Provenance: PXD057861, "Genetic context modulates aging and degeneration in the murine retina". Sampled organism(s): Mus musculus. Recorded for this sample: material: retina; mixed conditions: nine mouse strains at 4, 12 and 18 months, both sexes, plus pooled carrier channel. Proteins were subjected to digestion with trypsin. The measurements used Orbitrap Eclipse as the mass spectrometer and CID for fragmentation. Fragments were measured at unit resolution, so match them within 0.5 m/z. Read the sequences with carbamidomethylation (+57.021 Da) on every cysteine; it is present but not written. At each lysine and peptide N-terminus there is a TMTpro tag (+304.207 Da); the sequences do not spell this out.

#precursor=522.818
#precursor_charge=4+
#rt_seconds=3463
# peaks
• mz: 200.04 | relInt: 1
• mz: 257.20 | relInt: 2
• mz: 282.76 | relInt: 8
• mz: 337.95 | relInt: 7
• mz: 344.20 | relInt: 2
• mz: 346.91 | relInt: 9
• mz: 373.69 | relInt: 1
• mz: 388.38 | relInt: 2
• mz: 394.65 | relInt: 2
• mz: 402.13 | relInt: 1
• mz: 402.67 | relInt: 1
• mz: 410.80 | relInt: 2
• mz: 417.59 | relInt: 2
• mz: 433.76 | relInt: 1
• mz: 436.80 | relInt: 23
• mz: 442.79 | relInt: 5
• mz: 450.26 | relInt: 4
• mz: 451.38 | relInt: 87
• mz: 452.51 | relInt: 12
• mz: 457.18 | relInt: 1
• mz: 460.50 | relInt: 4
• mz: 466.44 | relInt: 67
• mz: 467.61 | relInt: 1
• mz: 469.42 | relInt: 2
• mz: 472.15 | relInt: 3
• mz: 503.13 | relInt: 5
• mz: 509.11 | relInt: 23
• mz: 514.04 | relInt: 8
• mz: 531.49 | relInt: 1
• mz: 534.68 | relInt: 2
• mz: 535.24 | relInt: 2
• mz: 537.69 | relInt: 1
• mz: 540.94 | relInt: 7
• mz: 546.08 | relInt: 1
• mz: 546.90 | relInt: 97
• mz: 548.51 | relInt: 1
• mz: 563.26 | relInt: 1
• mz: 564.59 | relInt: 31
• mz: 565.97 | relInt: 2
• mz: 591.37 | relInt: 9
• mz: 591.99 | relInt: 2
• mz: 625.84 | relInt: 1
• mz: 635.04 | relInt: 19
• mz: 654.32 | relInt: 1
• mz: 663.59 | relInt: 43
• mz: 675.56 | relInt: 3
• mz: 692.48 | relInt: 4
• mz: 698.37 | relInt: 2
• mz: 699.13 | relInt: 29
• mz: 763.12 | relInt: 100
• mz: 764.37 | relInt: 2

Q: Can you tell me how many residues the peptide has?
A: 11 amino acid residues.

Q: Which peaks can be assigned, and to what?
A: 763.12 -> b_9(2+), 451.38 -> y_1, 663.59 -> b_7(2+), 564.59 -> y_2, 699.13 -> b_8(2+), 635.04 -> b_6(2+), 452.51 -> y_1+i, 346.91 -> y_3(2+), 591.37 -> b_5(2+), 282.76 -> y_2(2+), 692.48 -> y_3, 675.56 -> y_3-NH3

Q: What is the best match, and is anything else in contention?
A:
1) KESDLSGAQIK (99%)

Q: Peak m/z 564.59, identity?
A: What appears at m/z 564.59 is y_2, namely the last 2 residues (IK), charge 1+.